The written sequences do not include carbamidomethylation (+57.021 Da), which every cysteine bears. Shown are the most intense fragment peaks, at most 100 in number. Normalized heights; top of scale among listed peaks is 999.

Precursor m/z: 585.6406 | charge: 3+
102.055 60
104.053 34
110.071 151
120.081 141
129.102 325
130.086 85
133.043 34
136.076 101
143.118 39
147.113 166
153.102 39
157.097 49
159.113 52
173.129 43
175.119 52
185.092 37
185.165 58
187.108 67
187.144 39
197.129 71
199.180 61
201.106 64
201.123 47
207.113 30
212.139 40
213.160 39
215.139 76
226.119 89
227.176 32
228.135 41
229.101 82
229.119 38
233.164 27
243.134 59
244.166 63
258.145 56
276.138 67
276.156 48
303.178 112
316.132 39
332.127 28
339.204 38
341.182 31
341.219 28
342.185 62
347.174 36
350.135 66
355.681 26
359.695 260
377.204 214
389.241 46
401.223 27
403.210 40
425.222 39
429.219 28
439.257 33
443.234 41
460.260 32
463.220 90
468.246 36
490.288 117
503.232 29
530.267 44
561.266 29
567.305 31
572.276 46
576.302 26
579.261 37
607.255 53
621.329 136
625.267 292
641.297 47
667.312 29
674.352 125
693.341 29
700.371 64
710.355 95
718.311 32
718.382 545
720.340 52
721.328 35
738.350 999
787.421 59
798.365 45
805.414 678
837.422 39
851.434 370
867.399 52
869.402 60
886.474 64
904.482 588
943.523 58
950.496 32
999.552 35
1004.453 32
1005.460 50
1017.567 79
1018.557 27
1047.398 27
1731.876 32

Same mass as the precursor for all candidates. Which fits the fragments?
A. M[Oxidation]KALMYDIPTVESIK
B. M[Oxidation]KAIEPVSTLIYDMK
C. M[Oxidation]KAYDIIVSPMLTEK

Option C, M[Oxidation]KAYDIIVSPMLTEK.

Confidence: very strong
Ion assignments:
b6: 738.350
y7: 805.414
y8: 904.482
y6: 718.382
b7: 851.434
y1-H2O: 129.102
b5: 625.267
y6²⁺: 359.695
y3: 377.204
y1: 147.113
y5: 621.329
b6-CH4SO: 674.352
y4: 490.288
immonium Y: 136.076
a6: 710.355
internal-AYDI: 463.220
y1-NH3: 130.086
internal-PM: 229.101
y9: 1017.567
internal-LT: 215.139
internal-LT-H2O: 197.129
b2: 276.138
internal-VS: 187.108
internal-AYD: 350.135
y6-H2O: 700.371
internal-PM-CO: 201.106
y8-H2O: 886.474
internal-PML: 342.185
internal-II-CO: 199.180
immonium E: 102.055
internal-IV-CO: 185.165
y2-H2O: 258.145
b5-H2O: 607.255
b6-H2O: 720.340
internal-VS-CO: 159.113
internal-SP-CO: 157.097
y2: 276.156
internal-DI-CO: 201.123
internal-PMLTE: 572.276
internal-PMLT: 443.234
y7²⁺: 403.210
b2-CH4SO: 212.139
internal-LT-CO: 187.144
internal-IV: 213.160
internal-SPM: 316.132
internal-DI: 229.119
internal-SP: 185.092
b3: 347.174
y9-H2O: 999.552
b6-NH3: 721.328
immonium M: 104.053
b8: 950.496
internal-II: 227.176
b5-CH4SO: 561.266
internal-SPML: 429.219
y9 M+1: 1018.557